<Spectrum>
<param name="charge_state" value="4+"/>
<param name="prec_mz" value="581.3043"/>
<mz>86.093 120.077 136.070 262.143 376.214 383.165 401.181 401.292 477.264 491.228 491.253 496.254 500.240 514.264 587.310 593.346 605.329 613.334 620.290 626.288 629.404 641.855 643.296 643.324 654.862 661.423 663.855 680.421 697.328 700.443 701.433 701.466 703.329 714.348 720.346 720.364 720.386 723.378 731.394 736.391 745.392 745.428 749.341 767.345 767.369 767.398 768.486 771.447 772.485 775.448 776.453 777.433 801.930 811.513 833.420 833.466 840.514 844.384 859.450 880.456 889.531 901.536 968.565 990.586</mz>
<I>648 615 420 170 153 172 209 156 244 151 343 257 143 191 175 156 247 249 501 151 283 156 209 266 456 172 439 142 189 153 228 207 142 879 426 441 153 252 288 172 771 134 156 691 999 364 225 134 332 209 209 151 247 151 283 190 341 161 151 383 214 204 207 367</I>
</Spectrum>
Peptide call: RLEEEADRLITYLDQTTQK
Probability: 0.90
Mods: none; Precursor error: +0.8 ppm; Protein match: Cullin-4B (CUL4B, Q13620); Location: 420-438; Organism: Homo sapiens; Order taken from the database: R1-R8, T17-K19
Annotation: y3+ 376.214, y4+ 477.264, b8++ 500.240, y5-H2O+ 587.310, y5+ 605.329, b10++ 613.334, b11-H2O++ 654.862, b11++ 663.855, y6-NH3+ 703.329, y6+ 720.346, y12-H2O++ 731.394, b12-H2O++ 736.391, b12++ 745.392, b13++ 801.930, y7+ 833.420, b14++ 859.450

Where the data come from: Sample: Homo sapiens. The sample: strain: 414C2 induced pluripotent stem cell line; material: cells. Enzymatic digestion was performed using trypsin. These spectra were measured on TripleTOF 5600.